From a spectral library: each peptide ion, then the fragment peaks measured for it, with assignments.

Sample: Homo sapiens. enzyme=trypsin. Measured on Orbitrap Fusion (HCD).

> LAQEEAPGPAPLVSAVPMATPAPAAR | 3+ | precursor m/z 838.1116
(982.52,100) "y10"
(964.48,25) "b10"
(582.34,23) "y6"
(642.31,14) "b6"
(754.42,12) "y8"
(683.39,10) "y7"
(379.24,8) "PAPL internal"
(632.38,8)
(533.31,7) "PGPAPL internal"
(571.27,6) "b5"
(772.43,6)
(889.52,6)
(323.17,6) "APGP internal"
(531.27,6)
(201.11,5) "PM-CO internal"
(885.46,5) "y9"
(1081.58,5) "y11"
(790.44,5)
(491.76,5) "y10++"
(1174.60,5) "b12"
(129.10,5)
(482.75,4)
(1239.65,4) "y13"
(1417.67,4)
(229.10,4) "PM internal"
(939.48,4)
(300.14,4) "PMA internal"
(701.40,4)
(927.47,4)
(796.38,4) "b8"
(310.21,4) "PLV internal"
(183.15,4)
(773.42,4)
(397.22,3) "y4-NH3"
(401.18,3) "PMAT internal"
(136.08,3)
(175.12,3) "y1"
(313.19,3) "b3"
(938.48,3)
(719.41,3)
Confidence: almost certain, 99%

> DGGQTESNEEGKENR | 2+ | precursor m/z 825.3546
(532.31,100)
(1062.48,42) "y9"
(1292.58,32) "y11"
(1191.52,27) "y10"
(816.35,24) "precursor-H2O++"
(603.32,23) "y5"
(975.45,18) "y8"
(148.09,16)
(861.41,14) "y7"
(739.32,14) "y13++"
(1293.60,14)
(358.14,13) "b4"
(148.05,12)
(767.84,12) "y14++"
(732.37,11) "y6"
(807.85,11)
(1174.49,11) "y10-NH3"
(129.10,11)
(1063.50,11)
(1274.60,11)
(799.32,11)
(646.79,10) "y11++"
(375.24,10)
(289.16,10) "y2"
(431.07,9)
(193.61,8)
(158.34,7)
(174.89,7)
(156.43,7)
Confidence: almost certain, 99%

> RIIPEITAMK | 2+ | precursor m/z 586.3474
(713.40,100)
(187.14,88)
(894.54,50) "b8"
(609.37,49) "b5"
(957.47,40)
(147.11,37) "y1"
(129.10,33) "y1-H2O"
(866.54,33) "a8"
(1025.59,30) "b9"
(278.15,28) "y2"
(215.14,28)
(997.60,27) "a9"
(501.31,25)
(722.46,25) "b6"
(120.08,24)
(823.52,22) "b7"
(805.50,22) "b7-H2O"
(828.42,21)
(130.09,21) "y1-NH3"
(383.28,20) "b3"
(175.12,20)
(178.05,20)
(422.68,18)
(403.25,17) "b7-H2O++"
(602.35,13)
(210.03,13)
(159.09,13)
(998.58,12)
(349.19,11) "y3"
(450.24,10) "y4"
(824.51,10)
(988.53,10)
(136.08,10)
(789.41,10) "y7"
(412.26,9) "b7++"
(729.36,9)
(939.45,9)
(616.35,9)
(795.51,9) "a7"
(779.51,9)
Confidence: almost certain, 99%